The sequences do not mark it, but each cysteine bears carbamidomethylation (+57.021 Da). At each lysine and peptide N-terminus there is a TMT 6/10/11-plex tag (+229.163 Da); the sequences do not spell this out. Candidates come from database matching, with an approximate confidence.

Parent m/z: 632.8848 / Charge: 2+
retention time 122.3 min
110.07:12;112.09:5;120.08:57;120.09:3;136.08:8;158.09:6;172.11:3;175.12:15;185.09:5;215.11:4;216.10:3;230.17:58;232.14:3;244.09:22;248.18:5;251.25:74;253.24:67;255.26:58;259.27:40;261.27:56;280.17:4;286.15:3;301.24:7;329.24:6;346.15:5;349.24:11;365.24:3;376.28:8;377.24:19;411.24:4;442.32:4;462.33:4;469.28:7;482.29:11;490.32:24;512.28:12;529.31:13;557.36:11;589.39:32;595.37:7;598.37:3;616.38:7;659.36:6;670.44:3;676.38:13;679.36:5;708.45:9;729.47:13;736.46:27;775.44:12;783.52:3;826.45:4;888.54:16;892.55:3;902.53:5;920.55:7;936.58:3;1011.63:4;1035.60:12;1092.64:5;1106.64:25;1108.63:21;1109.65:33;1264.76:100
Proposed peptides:
#1 FLVFPSLGR [firm]
Modifications: only the fixed ones
Elemental formula: C59[13C]4H98N13[15N]O13
Theoretical neutral mass: 1263.7542 Da
Precursor error: +0.6 ppm
Explained intensity: 44%
Bonds covered: 7 of 8
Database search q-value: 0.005
Protein: Serine/threonine-protein kinase VRK3 (Vrk3, Q8K3G5)
Residues: 235-243
Organism: Mus musculus
Residues whose order the peaks leave open: P5-S6
Labelled peaks: 112.09: imm(R-NH3), 120.08: imm(F), 158.09: y1-NH3, 175.12: y1, 215.11: y2-NH3, 230.17: intact tag, 232.14: y2, 349.24: a1, 377.24: b1, 462.33: a2, 490.32: b2, 512.28: y5-NH3, 529.31: y5, 589.39: b3, 659.36: y6-NH3, 676.38: y6, 736.46: b4, 775.44: y7, 888.54: y8, 892.55: a6, 902.53: b6-H2O, 920.55: b6, 1264.76: precursor

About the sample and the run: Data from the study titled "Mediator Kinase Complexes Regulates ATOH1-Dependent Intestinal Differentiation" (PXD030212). The sample under study is from Mus musculus. Sample conditions: material: small intestinal organoids. Digestion was done with trypsin. The instrument was Orbitrap Exploris 480.